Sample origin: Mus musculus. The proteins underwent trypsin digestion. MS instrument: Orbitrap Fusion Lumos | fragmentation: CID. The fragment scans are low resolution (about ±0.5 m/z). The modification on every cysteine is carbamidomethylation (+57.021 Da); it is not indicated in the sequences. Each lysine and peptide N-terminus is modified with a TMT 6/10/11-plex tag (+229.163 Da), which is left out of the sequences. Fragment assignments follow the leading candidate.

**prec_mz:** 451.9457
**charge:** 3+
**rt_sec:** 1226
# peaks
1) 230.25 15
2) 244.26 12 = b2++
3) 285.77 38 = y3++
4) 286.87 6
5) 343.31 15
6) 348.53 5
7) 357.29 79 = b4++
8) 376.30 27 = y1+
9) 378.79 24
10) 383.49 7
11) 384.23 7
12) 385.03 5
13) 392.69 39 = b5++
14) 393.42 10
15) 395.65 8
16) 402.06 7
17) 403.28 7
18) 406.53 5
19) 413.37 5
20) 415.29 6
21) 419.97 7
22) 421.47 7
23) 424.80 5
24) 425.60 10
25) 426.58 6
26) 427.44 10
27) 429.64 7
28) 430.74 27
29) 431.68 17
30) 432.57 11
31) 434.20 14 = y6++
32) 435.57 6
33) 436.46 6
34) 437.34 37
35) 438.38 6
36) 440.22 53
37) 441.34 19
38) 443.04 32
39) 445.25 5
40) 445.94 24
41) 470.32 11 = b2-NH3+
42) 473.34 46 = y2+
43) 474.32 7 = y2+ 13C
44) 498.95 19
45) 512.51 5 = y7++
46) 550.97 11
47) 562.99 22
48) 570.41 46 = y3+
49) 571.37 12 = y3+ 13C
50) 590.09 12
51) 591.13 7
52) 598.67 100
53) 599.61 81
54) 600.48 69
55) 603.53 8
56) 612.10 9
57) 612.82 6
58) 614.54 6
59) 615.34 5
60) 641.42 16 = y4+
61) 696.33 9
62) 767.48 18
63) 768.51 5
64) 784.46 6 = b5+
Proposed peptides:
- TRPEAPPK (prob. 99%)
Molecular formula: C55[13C]8H106N14[15N]2O16
Error: -2.1 ppm
Explained intensity: 31%
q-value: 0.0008
Source protein: Titin (Ttn, A2ASS6)
Species: Mus musculus
Measured neutral mass: 1352.815 Da
Order taken from the database: P3-E4